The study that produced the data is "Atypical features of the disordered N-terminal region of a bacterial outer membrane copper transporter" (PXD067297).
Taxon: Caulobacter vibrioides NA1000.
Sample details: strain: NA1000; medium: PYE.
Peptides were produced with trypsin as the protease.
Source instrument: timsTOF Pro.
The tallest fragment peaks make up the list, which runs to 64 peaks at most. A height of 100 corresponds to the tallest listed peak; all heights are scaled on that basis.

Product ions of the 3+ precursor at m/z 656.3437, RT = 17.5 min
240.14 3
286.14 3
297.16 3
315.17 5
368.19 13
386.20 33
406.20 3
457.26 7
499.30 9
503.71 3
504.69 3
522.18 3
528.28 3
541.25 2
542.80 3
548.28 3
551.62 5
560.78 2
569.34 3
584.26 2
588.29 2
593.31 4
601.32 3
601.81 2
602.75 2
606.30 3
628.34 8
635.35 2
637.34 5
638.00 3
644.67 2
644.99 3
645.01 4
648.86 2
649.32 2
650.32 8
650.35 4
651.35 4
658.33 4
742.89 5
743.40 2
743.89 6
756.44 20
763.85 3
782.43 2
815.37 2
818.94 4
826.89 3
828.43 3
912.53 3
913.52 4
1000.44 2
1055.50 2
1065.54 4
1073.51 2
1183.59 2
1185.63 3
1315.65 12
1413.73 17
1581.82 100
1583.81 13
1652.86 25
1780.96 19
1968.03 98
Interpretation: GEKAPAVETGDGVKEPLNR (confident)
Chemical formula: C83H139N25O30 | Theoretical neutral mass: 1966.0120 Da | Precursor error: -1.4 ppm | Intensity explained: 55% | From protein: Peptidoglycan-associated outer membrane lipoprotein (CCNA_00784, A0A0H3C7T2) | Position in protein: 380-398 | Observed mass: 1966.009 Da
Annotated peaks: 240.14 [APA internal]; 297.16 [b_3-H2O+]; 315.17 [b_3+]; 368.19 [b_4-H2O+]; 386.20 [b_4+]; 499.30 [y_4+]; 542.80 [y_10++]; 551.62 [y_16+++]; 593.31 [y_11++]; 606.30 [b_13++]; 628.34 [y_5+]; 635.35 [b_7-H2O+]; 637.34 [y_18+++]; 649.32 [y_12-NH3++]; 650.35 [p-H2O+++]; 742.89 [y_14++]; 756.44 [y_6+]; 912.53 [y_8+]; 1055.50 [b_11+]; 1185.63 [y_11+]; 1413.73 [y_13+]; 1581.82 [y_15+]; 1652.86 [y_16+]; 1780.96 [y_17+]